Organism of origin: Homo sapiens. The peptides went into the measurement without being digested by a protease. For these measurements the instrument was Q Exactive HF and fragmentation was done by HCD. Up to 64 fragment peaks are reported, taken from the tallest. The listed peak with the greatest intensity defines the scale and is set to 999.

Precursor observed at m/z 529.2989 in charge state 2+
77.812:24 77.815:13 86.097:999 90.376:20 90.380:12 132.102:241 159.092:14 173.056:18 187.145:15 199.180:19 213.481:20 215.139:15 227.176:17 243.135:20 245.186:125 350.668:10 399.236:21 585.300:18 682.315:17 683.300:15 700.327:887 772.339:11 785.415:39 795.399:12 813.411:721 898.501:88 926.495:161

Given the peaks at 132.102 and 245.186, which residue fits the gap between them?
Spacing 113.084 -> leucine or isoleucine (L/I), residue mass 113.084.

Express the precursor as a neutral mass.
It comes to 1056.583 Da, via (m/z − 1.00728) × 2.

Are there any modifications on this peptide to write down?
No, there is none to report.

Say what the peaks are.
y1 +L: 132.102
y2 +L: 245.186
b3 +REI: 399.236
b5 +EG: 585.300
b6 +D: 700.327
b6++: 350.668
b7 +L: 813.411
b8 +L: 926.495
y2-H2O: 227.176
b6-H2O: 682.315
b6-NH3: 683.300
b7-H2O: 795.399
a7: 785.415
a8: 898.501
internal-GD: 173.056
internal-EI-CO: 215.139
internal-EI: 243.135
imm L/I: 86.097

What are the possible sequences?
REIEGDLLL 99%

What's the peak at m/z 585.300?
The ion b5 accounts for m/z 585.300: the first 5 residues (REIEG), charge 1+.

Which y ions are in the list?
y1 and y2.